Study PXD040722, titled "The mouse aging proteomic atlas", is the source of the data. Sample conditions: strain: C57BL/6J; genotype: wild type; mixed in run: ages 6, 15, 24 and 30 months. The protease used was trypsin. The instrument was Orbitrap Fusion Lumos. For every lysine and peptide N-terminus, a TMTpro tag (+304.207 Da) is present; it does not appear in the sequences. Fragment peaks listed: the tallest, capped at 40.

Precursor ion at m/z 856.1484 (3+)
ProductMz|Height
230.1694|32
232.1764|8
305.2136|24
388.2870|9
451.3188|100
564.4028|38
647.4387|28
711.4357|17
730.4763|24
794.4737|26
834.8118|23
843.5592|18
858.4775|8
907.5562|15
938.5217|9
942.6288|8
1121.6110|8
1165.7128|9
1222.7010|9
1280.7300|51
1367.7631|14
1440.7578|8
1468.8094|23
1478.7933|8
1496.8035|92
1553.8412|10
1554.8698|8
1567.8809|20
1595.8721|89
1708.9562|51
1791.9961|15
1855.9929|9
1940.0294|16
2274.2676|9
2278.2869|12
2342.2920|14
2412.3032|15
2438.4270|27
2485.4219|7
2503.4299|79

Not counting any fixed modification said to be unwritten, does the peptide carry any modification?
Modified: yes (oxidation on M11 and oxidation on M12).

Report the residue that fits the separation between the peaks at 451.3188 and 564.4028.
For a gap of 113.0840, the match is leucine or isoleucine (L/I), with residue mass 113.0841.

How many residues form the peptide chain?
It contains 14 residues.

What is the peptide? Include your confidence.
GKIEEDSEVLM[+15.9949]M[+15.9949]IK, confident, 99%

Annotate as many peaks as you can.
y1	451.3188
b8	1496.8035
b9	1595.8721
b10	1708.9562
b6	1280.7300
y2	564.4028
y3-CH4SO	647.4387
y4-CH4SO	794.4737
intact tag	305.2136
a8	1468.8094
parent-CH4SO³⁺	834.8118
a9	1567.8809
y3	711.4357
b11-CH4SO	1791.9961
y5-CH4SO	907.5562
b7	1367.7631
y8-CH4SO	1222.7010
b5	1165.7128
b11	1855.9929
y4	858.4775
b8-H2O	1478.7933

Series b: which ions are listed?
b5, b6, b7, b8, b9, b10 and b11.

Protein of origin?
Protein CutA (Cuta, Q9CQ89), residues 109 to 122.